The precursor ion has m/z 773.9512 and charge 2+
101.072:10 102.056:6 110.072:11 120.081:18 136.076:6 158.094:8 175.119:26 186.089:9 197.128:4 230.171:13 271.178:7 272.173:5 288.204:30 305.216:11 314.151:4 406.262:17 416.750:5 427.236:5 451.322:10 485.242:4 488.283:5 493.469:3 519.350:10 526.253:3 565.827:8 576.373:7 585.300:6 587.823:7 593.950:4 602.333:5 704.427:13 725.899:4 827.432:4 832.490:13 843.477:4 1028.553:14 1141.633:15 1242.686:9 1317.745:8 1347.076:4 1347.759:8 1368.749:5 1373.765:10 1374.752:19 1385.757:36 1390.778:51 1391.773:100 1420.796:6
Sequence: (tmtpro)-TLGQQLNAELR
Est. probability: 99%
Mods: a TMTpro tag on the N-terminus
Formula: C60[13C]7H116N18[15N]2O21
Share of listed intensity explained: 37%
Bond coverage: 9 of 10
Precursor neutral mass: 1545.888 Da
Stretches of unproven order: A8-E9
Peak labels:
- immonium Q, 101.07
- immonium E, 102.06
- y1-NH3, 158.09
- y1, 175.12
- y2-NH3, 271.18
- y2, 288.20
- whole tag, 305.22
- b1, 406.26
- y4, 488.28
- b2, 519.35
- b3, 576.37
- y5-NH3, 585.30
- y5, 602.33
- b4, 704.43
- b5, 832.49
- y7, 843.48
- y9, 1028.55
- y10, 1141.63
- b9-NH3, 1242.69

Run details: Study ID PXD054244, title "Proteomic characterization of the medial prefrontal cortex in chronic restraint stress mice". The sample was sourced from Mus musculus. Recorded for this sample: material: medial prefrontal cortex. The proteins had been digested by trypsin. Instrument of acquisition: Orbitrap Fusion Lumos.